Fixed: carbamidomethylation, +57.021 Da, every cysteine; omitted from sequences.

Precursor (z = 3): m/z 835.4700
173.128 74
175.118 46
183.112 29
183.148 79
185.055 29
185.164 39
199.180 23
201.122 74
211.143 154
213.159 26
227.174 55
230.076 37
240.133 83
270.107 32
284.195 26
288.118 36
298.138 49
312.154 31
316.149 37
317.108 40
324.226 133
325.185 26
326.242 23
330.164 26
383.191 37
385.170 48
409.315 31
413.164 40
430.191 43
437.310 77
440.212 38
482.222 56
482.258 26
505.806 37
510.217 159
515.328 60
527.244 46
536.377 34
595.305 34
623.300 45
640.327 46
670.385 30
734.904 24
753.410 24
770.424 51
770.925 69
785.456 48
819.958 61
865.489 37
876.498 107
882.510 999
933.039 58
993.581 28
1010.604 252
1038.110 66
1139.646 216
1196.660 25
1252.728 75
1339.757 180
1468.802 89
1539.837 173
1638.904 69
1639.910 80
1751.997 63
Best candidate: LSDNPLILVAESLEKPGNVGAVLR
Chance of being right: 99%
Elemental formula: C111H190N30O35
Calculated mass: 2503.4010 Da
Share of listed intensity explained: 92%
Cleavages seen: 17 of 23
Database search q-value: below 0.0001
Observed mass: 2503.388 Da
Order taken from the database: L1-S2, G17-V19, G20-L23
Ion assignments:
173.128 74 a2
175.118 46 y1
183.112 29 b2-18
183.148 79 int(PL-28)
185.055 29 ?
185.164 39 int(LV-28)
199.180 23 int(LI-28)
201.122 74 b2
211.143 154 int(PL)
213.159 26 int(LV)
227.174 55 int(LI)
230.076 37 int(DN)
240.133 83 ?
270.107 32 int(AES-18)
284.195 26 int(LVA)
288.118 36 int(AES)
298.138 49 b3-18
312.154 31 int(ESL-18)
316.149 37 b3
317.108 40 int(SDN)
324.226 133 int(PLI)
325.185 26 int(NPL)
326.242 23 int(ILV)
330.164 26 int(ESL)
383.191 37 ?
385.170 48 ?
409.315 31 ?
413.164 40 b4-17
430.191 43 b4
437.310 77 int(PLIL)
440.212 38 int(DNPL)
482.222 56 ?
482.258 26 ?
505.806 37 y10^2
510.217 159 b5-17
515.328 60 y5
527.244 46 b5
536.377 34 int(PLILV)
595.305 34 ?
623.300 45 b6-17
640.327 46 b6
670.385 30 y13^2
734.904 24 y14^2
753.410 24 b7
770.424 51 y15^2
770.925 69 y15^2 isotope
785.456 48 y8
819.958 61 y16^2
865.489 37 y9-17
876.498 107 y17^2
882.510 999 y9
933.039 58 y18^2
993.581 28 y10-17
1010.604 252 y10
1038.110 66 y20^2
1139.646 216 y11
1196.660 25 ?
1252.728 75 y12
1339.757 180 y13
1468.802 89 y14
1539.837 173 y15
1638.904 69 y16
1639.910 80 y16 isotope
1751.997 63 y17

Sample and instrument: Sample from Flavobacterium johnsoniae UW101. Conditions of this sample: strain: UW101; material: soluble fraction; extract: SDS-PAGE gel bands, trypsin digest. enzyme=trypsin. Spectrometer: Orbitrap Fusion Lumos.